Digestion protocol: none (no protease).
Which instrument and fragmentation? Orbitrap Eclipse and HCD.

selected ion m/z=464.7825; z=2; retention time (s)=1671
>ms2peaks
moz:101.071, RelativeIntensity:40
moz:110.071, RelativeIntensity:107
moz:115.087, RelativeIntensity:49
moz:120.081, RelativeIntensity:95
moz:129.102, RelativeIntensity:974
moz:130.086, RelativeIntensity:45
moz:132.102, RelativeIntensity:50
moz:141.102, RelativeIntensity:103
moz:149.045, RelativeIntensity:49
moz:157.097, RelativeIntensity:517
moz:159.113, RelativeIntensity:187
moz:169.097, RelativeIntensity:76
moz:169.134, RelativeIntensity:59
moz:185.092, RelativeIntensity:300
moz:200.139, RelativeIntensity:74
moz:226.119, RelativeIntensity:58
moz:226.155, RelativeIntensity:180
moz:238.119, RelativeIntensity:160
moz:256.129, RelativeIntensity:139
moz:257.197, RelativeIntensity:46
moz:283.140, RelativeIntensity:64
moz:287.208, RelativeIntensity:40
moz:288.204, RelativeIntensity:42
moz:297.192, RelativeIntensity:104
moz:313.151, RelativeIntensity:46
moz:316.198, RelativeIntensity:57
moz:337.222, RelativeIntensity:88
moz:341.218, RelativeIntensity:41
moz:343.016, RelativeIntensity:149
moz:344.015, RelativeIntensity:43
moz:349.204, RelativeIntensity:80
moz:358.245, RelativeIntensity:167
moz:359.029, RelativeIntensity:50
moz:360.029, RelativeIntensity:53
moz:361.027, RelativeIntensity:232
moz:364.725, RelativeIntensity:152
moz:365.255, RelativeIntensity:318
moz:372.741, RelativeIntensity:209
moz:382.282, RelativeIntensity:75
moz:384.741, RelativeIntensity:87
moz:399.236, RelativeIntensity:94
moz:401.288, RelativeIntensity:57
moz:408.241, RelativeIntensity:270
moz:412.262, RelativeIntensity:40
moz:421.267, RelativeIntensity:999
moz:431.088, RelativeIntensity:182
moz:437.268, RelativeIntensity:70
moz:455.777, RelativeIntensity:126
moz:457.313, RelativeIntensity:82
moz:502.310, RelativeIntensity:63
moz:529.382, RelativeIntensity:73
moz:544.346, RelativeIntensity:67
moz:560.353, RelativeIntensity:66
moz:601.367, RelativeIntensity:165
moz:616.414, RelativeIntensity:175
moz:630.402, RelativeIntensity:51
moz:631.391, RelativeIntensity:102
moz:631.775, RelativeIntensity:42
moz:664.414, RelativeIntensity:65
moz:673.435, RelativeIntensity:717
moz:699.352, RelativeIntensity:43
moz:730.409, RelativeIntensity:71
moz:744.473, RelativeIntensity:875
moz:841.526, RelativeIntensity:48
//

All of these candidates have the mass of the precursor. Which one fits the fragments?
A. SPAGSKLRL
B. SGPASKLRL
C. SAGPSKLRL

The answer is A.

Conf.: 0.99
Annotated peaks:
- y8(2+), 421.267
- y7, 744.473
- y6, 673.435
- a2, 157.097
- b2, 185.092
- y7(2+), 372.741
- y5, 616.414
- b3-H2O, 238.119
- b3, 256.129
- precursor-H2O(2+), 455.777
- int PA-CO, 141.102
- b8(2+), 399.236
- y6(2+), 337.222
- int PA, 169.097
- y4, 529.382
- int PAG, 226.119
- y3, 401.288
- y1, 132.102
- y8, 841.526
- b4, 313.151
- y2, 288.204
- y8-H2O(2+), 412.262